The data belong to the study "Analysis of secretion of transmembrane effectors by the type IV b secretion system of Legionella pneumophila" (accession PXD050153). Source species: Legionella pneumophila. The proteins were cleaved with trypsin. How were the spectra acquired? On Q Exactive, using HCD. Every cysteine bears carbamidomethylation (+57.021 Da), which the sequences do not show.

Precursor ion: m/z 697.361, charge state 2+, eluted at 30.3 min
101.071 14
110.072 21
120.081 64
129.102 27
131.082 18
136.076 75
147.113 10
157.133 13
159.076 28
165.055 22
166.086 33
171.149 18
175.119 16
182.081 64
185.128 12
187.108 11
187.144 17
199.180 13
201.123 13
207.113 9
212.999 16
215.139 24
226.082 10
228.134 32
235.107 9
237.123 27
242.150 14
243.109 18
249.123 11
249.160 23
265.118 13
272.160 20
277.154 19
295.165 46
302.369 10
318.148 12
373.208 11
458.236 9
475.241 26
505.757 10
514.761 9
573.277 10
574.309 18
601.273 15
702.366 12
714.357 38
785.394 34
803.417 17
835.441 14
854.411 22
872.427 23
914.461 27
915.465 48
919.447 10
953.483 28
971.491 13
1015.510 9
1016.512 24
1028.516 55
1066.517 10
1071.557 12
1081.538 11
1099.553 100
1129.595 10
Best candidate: TYQAHLASVGAIY, very high, 99%
Chemical formula: C64H96N16O19
Bond coverage: 9 of 12
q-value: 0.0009
Precursor neutral mass: 1392.707 Da
Annotation: {"immonium Q": 101.071, "immonium H": 110.072, "internal AS-CO": 131.082, "immonium Y": 136.076, "internal LA-CO": 157.133, "internal AS": 159.076, "y1": 182.081, "internal LA": 185.128, "internal SV": 187.108, "internal VGA": 228.134, "a2": 237.123, "internal GAI": 242.150, "b2": 265.118, "internal LAS": 272.160, "y2-H2O": 277.154, "y2": 295.165, "b10-H2O++": 505.757, "b10++": 514.761, "a5": 573.277, "b5": 601.273, "b6": 714.357, "b7": 785.394, "b8-H2O": 854.411, "b8": 872.427, "b9-H2O": 953.483, "b9": 971.491, "b10": 1028.516, "a11": 1071.557, "b11-H2O": 1081.538, "b11": 1099.553, "y11": 1129.595}